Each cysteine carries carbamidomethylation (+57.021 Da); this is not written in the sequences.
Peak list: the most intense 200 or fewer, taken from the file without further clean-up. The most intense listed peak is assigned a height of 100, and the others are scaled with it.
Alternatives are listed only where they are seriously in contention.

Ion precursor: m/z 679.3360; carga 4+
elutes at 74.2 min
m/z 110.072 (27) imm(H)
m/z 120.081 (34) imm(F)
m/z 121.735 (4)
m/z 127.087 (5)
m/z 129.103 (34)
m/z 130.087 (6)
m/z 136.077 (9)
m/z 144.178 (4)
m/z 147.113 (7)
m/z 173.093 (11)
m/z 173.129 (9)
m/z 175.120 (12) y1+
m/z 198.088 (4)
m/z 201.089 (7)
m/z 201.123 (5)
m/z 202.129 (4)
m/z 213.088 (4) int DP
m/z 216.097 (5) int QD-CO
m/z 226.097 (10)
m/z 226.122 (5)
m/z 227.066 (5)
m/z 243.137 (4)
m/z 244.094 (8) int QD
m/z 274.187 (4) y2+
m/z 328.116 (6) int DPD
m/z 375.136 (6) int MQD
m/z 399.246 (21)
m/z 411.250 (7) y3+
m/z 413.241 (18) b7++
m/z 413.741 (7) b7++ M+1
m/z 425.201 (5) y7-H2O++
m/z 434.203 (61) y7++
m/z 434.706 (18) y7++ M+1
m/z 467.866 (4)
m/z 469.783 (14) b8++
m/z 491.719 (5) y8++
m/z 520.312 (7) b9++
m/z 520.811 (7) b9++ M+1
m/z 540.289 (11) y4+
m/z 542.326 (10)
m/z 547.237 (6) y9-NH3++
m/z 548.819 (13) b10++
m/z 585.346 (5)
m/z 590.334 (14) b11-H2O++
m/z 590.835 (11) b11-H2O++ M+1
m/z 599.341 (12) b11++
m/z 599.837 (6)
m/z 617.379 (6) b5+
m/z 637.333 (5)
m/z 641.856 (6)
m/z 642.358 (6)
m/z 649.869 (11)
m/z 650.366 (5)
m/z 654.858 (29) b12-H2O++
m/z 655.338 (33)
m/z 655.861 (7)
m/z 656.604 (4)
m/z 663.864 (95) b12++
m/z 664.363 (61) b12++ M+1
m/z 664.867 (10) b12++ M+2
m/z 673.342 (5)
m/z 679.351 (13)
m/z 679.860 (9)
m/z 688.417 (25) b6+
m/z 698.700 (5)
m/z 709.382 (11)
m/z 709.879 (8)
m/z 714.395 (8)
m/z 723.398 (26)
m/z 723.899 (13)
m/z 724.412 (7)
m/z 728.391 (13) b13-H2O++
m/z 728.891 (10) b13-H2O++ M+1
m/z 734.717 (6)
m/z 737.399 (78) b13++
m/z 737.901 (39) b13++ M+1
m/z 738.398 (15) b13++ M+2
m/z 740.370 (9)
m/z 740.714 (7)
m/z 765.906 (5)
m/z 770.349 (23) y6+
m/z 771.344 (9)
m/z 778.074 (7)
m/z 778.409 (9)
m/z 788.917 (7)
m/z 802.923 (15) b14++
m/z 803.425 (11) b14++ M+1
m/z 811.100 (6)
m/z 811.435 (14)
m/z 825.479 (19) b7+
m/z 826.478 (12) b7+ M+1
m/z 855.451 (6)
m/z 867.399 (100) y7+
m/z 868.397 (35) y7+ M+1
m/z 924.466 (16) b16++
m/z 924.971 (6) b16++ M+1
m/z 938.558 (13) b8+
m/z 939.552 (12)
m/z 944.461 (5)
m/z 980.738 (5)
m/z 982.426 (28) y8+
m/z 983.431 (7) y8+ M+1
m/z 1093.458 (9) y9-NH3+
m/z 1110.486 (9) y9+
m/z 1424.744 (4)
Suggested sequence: SFRILAHLTGTEFMQDPDDEHVR, probability 0.99
Mods: none
Chemical formula: C118H180N34O38S
Intensity explained: 68%
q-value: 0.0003
Protein: PDZ and LIM domain protein 7 (PDLIM7, A0ABM5FKV2)
Species: Pogona vitticeps
Precursor neutral mass: 2713.315 Da
Order not fixed by the main ion series: S1-L5

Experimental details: Species in the dataset: Anolis carolinensis and Pogona vitticeps. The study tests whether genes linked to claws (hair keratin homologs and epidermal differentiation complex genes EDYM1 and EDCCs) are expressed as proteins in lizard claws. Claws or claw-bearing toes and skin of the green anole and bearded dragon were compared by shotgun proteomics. Conditions of this sample: material: back skin. Proteins were cut into peptides with trypsin. The spectra come from Orbitrap Exploris 480, and fragmentation was by HCD.